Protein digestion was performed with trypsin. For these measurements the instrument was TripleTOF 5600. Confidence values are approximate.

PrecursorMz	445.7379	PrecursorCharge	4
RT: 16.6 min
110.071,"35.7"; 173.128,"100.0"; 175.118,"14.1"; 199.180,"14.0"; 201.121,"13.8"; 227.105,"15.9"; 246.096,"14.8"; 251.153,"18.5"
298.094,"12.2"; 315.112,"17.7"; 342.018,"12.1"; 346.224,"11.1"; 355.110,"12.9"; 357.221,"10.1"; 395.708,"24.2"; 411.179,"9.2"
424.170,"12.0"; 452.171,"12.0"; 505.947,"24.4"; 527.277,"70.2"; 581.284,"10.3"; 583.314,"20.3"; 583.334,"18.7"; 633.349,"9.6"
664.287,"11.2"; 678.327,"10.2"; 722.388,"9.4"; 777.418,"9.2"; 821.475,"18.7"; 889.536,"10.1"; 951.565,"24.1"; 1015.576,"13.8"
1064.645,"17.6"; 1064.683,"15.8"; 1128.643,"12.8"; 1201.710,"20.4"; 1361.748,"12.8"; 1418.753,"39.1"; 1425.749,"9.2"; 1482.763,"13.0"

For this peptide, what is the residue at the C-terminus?
Residue: arginine (R).

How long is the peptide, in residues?
15 residues.

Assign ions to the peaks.
173.128 -> a_2 | 527.277 -> y_13+++ | 1418.753 -> y_12-CH4SO | 110.071 -> immonium H | 395.708 -> y_13++++ | 951.565 -> y_8-CH4SO | 1201.710 -> y_10-CH4SO | 583.314 -> y_5-CH4SO | 315.112 -> int. PGC[Carbamidomethyl] | 1064.645 -> y_9-CH4SO | 175.118 -> y_1 | 201.121 -> b_2 | 1015.576 -> y_8 | 1482.763 -> y_12 | 1128.643 -> y_9 | 1361.748 -> y_11-CH4SO | 452.171 -> int. PGC[Carbamidomethyl]H | 678.327 -> int. PGC[Carbamidomethyl]HLL | 357.221 -> y_3-CH4SO | 633.349 -> y_10++ | 411.179 -> int. C[Carbamidomethyl]HL | 1425.749 -> y_11

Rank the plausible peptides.
1) SLPGC[Carbamidomethyl]HLLVRPEVM[Oxidation]R [0.99]